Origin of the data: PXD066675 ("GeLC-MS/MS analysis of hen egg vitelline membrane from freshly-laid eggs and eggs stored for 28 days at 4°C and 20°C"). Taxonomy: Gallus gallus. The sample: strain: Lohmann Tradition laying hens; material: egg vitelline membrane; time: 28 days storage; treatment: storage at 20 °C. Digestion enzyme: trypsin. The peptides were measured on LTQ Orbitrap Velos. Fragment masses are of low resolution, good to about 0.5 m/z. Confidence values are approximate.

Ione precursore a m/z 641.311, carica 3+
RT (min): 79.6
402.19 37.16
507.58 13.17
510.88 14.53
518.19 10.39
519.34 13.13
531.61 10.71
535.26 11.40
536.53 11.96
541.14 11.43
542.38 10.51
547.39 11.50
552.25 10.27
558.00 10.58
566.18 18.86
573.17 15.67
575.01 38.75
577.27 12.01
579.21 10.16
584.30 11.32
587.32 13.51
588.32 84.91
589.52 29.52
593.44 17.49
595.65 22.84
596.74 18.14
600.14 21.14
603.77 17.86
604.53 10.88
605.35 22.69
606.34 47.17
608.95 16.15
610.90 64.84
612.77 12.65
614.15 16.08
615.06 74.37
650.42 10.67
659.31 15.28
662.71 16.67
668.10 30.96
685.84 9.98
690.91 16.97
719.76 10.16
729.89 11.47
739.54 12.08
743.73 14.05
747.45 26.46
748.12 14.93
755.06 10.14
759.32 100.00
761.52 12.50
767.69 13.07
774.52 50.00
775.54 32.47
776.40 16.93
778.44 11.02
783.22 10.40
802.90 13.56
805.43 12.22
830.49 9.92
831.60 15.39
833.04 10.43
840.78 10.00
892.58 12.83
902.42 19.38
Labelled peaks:
402.19	y3 +NLR
588.32	y4 +W
774.52	y5 +W
902.42	y6 +Q
510.88	b8 2+
575.01	b9 2+ +Q
668.10	b10 2+ +W
775.54	y5 isotope
Rank 1: IKEDEYNQQWWNLR 99%
Molecular formula: C87H124N24O26 | Cleavages seen: 4 of 13 | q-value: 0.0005 | Observed mass: 1920.911 Da